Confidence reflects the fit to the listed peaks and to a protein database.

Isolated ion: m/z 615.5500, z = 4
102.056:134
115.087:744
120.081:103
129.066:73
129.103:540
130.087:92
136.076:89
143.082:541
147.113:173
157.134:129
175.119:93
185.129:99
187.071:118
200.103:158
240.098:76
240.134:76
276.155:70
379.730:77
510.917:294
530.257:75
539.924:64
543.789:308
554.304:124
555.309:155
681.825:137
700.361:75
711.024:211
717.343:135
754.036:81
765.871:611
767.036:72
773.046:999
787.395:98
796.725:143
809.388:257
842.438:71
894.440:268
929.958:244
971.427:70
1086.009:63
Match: AAGEGSKAGLSPANC(cam)QSDRVNLEK - probable
Modifications: carbamidomethylation on C15
Chemical formula: C99H167N33O38S
Calculated monoisotopic mass: 2458.1870 Da
Matched intensity: 79%
Cleavages seen: 13 of 23
Source protein: Ribosome biogenesis protein BMS1 homolog (BMS1, Q14692)
Location: 542-565
Protein's organism: Homo sapiens
Residues whose order the peaks leave open: G5-K7, G9-L10, N14-D18, R19-L22
Matched peaks:
imm. E	102.06
a2	115.09
internal AG	129.07
y1-H2O	129.10
y1-NH3	130.09
b2	143.08
y1	147.11
internal GE	187.07
b3	200.10
y2	276.16
y6 2+	379.73
y13 3+	510.92
y14 3+	539.92
y11 2+	681.83
y20 3+	711.02
y12 2+	717.34
y21 3+	754.04
y13 2+	765.87
y22 3+	773.05
y23 3+	796.73
y14 2+	809.39
b10	842.44
y16 2+	894.44
y17 2+	929.96

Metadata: Biological source: Homo sapiens. Sample details: strain: K562; material: nuclear fraction; extract: total protein; method: nanoLC-MS/MS Q Exactive Plus, data-dependent. The digest was prepared with trypsin. The peptide ions were fragmented by HCD.